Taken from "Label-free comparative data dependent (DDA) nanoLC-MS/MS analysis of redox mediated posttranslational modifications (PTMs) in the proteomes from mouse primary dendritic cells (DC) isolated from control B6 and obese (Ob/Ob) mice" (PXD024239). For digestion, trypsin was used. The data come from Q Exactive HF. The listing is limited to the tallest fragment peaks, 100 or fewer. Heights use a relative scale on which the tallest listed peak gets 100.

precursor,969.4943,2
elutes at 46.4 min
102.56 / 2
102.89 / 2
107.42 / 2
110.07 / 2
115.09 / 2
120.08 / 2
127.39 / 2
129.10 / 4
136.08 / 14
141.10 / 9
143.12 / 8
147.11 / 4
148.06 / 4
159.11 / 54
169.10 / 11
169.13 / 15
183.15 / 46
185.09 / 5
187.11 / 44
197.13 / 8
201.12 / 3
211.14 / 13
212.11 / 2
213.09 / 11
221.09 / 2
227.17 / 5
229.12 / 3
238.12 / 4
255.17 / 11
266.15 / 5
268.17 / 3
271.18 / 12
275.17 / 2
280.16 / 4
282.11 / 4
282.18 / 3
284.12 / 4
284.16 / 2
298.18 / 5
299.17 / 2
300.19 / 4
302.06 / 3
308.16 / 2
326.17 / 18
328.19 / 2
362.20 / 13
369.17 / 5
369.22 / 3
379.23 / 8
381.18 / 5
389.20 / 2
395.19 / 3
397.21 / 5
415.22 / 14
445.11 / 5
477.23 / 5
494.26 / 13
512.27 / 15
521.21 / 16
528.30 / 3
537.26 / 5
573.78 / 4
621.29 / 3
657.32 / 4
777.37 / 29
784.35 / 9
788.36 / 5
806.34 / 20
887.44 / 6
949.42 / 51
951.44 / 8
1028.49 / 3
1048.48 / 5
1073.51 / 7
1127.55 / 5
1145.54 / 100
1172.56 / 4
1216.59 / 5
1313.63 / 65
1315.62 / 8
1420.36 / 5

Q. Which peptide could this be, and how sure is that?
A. SVIDPIPAPVGDSNVDSGAK
Estimated confidence: 0.99

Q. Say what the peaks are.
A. y1 (147.11), y3 (275.17), y4 (362.20), y5 (477.23), y8 (777.37), y10 (949.42), y11 (1048.48), y12 (1145.54), y14 (1313.63), y14²⁺ (657.32), b2 (187.11), b3 (300.19), b4 (415.22), b5 (512.27), y1-H2O (129.10), y2-NH3 (201.12), b2-H2O (169.10), b3-H2O (282.18), b4-H2O (397.21), b5-H2O (494.26), a2 (159.11), PV-CO internal (169.13), PI-CO internal (183.15), DP-CO internal (185.09), PV internal (197.13), PI internal (211.14), DP internal (213.09), ID internal (229.12), PAP internal (266.15), IDP internal (326.17), VID internal (328.19), PIPA internal (379.23)